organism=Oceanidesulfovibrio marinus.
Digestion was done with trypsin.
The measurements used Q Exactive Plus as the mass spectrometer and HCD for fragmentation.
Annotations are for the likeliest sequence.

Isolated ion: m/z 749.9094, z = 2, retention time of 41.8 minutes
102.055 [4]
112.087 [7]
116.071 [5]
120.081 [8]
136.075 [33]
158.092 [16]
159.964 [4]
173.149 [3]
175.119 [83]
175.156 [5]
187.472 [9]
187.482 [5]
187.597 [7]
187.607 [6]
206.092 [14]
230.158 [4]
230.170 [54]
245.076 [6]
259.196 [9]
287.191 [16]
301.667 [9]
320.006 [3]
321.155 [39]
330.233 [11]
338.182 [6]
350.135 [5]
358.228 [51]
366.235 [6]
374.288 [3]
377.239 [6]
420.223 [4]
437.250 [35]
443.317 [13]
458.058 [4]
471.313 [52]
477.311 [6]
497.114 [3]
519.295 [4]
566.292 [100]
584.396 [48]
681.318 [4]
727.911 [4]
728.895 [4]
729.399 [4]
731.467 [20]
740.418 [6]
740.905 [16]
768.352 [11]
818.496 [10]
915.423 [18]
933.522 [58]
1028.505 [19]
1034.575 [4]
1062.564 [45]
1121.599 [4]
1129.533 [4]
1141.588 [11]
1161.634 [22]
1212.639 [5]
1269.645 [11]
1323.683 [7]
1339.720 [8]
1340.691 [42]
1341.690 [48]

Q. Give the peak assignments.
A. 175.119 (y1), 338.182 (y2), 437.250 (y3), 566.292 (y4), 681.318 (y5), 768.352 (y6), 915.423 (y7), 1028.505 (y8), 1141.588 (y9), 287.191 (b1), 358.228 (b2), 471.313 (b3), 584.396 (b4), 731.467 (b5), 818.496 (b6), 933.522 (b7), 1062.564 (b8), 1161.634 (b9), 158.092 (y1-NH3), 321.155 (y2-NH3), 420.223 (y3-NH3), 259.196 (a1), 330.233 (a2), 443.317 (a3), 1034.575 (a8), 740.905 (prec-H2O 2+), 245.076 (internal DE), 350.135 (internal FSD), 102.055 (E immonium), 112.087 (R-NH3 immonium), 120.081 (F immonium), 136.075 (Y immonium), 230.170 (tag ion)

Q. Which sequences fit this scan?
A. (tmt)-GAILFSDEVYR (0.99)

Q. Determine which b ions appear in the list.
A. b1, b2, b3, b4, b5, b6, b7, b8 and b9.

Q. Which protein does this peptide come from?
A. Pyridoxal phosphate-dependent aminotransferase (DQK91_08475, A0A6P1ZIV0), residues 182 to 192.